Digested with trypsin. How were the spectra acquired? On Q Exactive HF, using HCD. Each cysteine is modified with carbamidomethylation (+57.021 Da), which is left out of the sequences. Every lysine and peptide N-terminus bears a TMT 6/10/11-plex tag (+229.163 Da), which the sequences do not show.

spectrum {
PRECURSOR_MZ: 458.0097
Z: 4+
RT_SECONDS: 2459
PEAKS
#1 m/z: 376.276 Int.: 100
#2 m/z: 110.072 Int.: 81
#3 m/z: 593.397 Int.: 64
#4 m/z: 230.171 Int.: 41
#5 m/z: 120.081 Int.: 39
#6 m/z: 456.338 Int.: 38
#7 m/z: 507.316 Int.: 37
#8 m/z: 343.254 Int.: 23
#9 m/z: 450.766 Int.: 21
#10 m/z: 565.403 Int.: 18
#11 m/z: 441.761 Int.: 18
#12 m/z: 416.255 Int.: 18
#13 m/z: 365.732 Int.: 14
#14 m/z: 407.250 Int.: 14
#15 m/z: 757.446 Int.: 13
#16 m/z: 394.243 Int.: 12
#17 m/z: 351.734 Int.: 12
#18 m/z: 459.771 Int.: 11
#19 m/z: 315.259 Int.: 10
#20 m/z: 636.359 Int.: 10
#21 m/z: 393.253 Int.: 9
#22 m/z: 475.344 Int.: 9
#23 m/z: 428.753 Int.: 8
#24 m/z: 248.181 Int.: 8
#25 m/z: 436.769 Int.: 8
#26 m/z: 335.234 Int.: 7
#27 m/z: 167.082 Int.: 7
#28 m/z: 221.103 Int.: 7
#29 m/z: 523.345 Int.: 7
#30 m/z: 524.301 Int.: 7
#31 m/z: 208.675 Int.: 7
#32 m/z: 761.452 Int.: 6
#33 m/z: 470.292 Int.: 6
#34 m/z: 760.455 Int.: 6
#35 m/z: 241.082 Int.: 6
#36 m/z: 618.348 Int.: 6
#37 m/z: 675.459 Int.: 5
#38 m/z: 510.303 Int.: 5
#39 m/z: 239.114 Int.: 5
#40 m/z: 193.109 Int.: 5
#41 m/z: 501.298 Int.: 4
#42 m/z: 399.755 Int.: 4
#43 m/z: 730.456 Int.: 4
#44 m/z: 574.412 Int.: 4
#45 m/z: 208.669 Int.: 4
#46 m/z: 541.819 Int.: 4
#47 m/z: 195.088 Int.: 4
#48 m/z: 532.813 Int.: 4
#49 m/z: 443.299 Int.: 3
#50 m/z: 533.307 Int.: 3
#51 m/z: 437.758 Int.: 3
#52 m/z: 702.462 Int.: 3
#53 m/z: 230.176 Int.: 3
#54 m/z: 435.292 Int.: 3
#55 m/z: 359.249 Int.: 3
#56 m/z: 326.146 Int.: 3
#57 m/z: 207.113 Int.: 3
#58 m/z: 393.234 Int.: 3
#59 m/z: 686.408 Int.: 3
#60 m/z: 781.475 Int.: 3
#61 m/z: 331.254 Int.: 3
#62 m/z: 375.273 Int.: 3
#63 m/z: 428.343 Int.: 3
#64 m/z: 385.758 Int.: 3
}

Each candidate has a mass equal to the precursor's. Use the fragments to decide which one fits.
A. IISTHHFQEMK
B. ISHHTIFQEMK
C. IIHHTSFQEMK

(C)
The counts of b and y ions that match are 8 for A, 6 for B and 11 for C.

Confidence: 0.99
Matched peaks: 376.28 -> y1+, 110.07 -> immonium H, 593.40 -> b3+, 230.17 -> cleaved tag, 120.08 -> immonium F, 456.34 -> b2+, 507.32 -> y2+, 343.25 -> b1+, 450.77 -> b6-H2O++, 565.40 -> a3+, 416.26 -> b5++, 365.73 -> b4++, 407.25 -> b5-H2O++, 459.77 -> b6++, 315.26 -> a1+, 636.36 -> y3+, 221.10 -> HT-H2O internal, 524.30 -> b7-H2O++, 618.35 -> y3-H2O+, 239.11 -> HT internal, 730.46 -> b4+, 533.31 -> b7++, 702.46 -> a4+, 359.25 -> y1-NH3+, 326.15 -> HTS internal, 428.34 -> a2+